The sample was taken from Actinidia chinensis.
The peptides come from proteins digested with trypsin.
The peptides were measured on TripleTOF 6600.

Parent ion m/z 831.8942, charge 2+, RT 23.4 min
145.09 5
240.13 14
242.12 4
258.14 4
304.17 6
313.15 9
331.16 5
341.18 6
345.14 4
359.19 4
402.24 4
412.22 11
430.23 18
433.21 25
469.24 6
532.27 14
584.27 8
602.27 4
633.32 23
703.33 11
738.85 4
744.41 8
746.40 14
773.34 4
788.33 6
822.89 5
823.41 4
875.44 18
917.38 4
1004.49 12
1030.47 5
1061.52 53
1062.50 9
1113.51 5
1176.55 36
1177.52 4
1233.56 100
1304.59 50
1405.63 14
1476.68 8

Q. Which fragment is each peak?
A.
m/z 304.17: y2
m/z 433.21: y3
m/z 532.27: y4
m/z 633.32: y5
m/z 746.40: y6
m/z 875.44: y7
m/z 1004.49: y8
m/z 1061.52: y9
m/z 1176.55: y10
m/z 1233.56: y11
m/z 1304.59: y12
m/z 1405.63: y13
m/z 703.33: y13^2
m/z 1476.68: y14
m/z 738.85: y14^2
m/z 258.14: b3
m/z 359.19: b4
m/z 430.23: b5
m/z 602.27: b7
m/z 788.33: b9
m/z 917.38: b10
m/z 1030.47: b11
m/z 773.34: y15-18^2
m/z 240.13: b3-18
m/z 341.18: b4-18
m/z 412.22: b5-18
m/z 469.24: b6-18
m/z 584.27: b7-18
m/z 1113.51: b12-18
m/z 822.89: p-18^2
m/z 345.14: internal TAGD

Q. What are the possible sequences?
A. VSATAGDGEELTVEER
Confidence: secure, 99%